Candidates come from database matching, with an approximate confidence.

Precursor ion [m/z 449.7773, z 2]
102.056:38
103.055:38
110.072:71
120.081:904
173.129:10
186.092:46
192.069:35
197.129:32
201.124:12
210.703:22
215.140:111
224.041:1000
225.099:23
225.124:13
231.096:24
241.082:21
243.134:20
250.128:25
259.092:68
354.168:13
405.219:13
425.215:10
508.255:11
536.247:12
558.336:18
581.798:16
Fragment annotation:
558.336 y5+
Sequence: VGAIAANIR(me) - 35%
Precursor neutral mass: 897.540 Da

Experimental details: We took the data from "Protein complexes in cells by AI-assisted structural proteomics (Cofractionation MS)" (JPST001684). The specimen is from Bacillus subtilis subsp. subtilis str. 168. Experimental condition: strain: 168. Protease for the digest: trypsin. The data come from Q Exactive.